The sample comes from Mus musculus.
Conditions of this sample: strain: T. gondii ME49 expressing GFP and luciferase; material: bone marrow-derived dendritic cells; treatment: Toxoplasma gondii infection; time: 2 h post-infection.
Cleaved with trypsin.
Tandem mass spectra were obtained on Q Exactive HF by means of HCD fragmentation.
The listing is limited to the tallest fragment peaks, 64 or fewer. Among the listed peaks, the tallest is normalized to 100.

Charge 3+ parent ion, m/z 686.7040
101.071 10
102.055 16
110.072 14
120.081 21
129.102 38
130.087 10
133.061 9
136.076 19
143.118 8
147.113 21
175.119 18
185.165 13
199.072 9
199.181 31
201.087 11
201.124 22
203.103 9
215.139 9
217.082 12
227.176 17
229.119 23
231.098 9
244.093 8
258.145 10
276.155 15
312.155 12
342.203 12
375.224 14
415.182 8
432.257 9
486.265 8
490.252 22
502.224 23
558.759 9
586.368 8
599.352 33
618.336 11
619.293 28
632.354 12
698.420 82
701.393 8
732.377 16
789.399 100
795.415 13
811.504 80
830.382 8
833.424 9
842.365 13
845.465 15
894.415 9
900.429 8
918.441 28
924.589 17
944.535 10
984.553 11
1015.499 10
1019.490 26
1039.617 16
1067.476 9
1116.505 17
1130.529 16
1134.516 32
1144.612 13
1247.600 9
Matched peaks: y1 = 147.113; y2 = 276.155; y3 = 375.224; y4 = 490.252; y5 = 619.293; y6 = 732.377; y7 = 789.399; y8 = 918.441; y9 = 1019.490; y10 = 1134.516; y11 = 1247.600; b5 = 486.265; b6 = 599.352; b7 = 698.420; b8 = 811.504; b9 = 924.589; b10 = 1039.617; y1-H2O = 129.102; y1-NH3 = 130.087; y2-H2O = 258.145; y8-H2O = 900.429; y10-H2O = 1116.505; y10-H2O++ = 558.759; b3-H2O++ = 120.081; int(DT-H2O) = 199.072; int(LL-CO) = 199.181; int(LD-CO) = 201.124; int(TE-CO) = 203.103; int(TL) = 215.139; int(DT) = 217.082; int(LL) = 227.176; int(LD) = 229.119; int(TE) = 231.098; int(LLD) = 342.203; int(GLED) = 415.182; imm Q = 101.071; imm E = 102.055
Hits:
  KAGQTLVLLDTEGLEDVEK (near certain, 99%)
Mods: none
Formula: C89H152N22O33
Calculated monoisotopic mass: 2057.0892 Da
Mass error: +0.5 ppm
Matched intensity: 73%
Cleavages seen: 14 of 18
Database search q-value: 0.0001
Measured neutral mass: 2057.090 Da
Order taken from the database: K1-T5